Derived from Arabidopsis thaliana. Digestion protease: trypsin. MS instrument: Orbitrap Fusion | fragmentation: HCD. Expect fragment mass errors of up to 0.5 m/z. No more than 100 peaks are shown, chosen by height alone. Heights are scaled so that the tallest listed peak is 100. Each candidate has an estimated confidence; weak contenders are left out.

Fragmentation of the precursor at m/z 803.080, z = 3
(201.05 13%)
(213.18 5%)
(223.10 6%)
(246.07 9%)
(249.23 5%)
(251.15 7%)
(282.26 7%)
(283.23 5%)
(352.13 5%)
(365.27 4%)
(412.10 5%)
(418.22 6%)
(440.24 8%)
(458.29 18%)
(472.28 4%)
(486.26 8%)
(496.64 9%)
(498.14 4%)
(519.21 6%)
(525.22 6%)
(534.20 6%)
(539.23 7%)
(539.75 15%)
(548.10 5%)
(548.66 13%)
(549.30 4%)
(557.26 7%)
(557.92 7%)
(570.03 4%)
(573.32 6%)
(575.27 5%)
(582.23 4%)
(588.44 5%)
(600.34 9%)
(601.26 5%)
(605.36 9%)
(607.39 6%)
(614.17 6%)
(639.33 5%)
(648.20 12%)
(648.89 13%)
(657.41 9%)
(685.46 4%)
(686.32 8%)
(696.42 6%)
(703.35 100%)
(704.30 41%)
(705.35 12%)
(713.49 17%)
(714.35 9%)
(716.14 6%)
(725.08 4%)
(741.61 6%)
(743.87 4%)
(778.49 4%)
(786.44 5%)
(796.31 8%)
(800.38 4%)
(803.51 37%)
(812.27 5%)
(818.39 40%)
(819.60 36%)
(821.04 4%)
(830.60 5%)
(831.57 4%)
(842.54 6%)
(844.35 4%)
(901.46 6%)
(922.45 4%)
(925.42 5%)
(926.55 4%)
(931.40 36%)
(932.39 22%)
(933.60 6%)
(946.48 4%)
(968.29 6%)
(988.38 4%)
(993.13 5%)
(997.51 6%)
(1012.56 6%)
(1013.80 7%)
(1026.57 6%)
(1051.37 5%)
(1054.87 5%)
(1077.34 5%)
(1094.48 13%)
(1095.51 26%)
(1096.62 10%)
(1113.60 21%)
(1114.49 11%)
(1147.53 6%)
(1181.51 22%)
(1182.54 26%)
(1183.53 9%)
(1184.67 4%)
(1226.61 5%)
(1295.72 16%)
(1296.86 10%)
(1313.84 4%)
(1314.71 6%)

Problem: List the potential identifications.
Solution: ISVGDKLPDSTLSYLDPSTGDVK
Estimated confidence: 0.99
Lower-ranked matches: nothing close

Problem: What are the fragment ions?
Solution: y2 246.07 | y4 418.22 | y5 519.21 | y7 703.35 | y8 818.39 | y9 931.40 | y10 1094.48 | y11 1181.51 | y22++ 1147.53 | b2 201.05 | b5 472.28 | b6 600.34 | b7 713.49 | b9 925.42 | b10 1012.56 | b11 1113.60 | b11++ 557.26 | b12 1226.61 | b13++ 657.41 | b17++ 901.46 | y7-NH3 686.32 | y8-H2O 800.38 | b13-H2O 1295.72 | y12++ or b13-H2O++ 648.20 | b6 13C 601.26 | y7 13C 704.30 | b7 13C 714.35 | y9 13C 932.39 | b11 13C 1114.49 | b13-H2O 13C 1296.86

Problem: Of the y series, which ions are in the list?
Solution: y2, y4, y5, y7, y8, y9, y10, y11 and y22.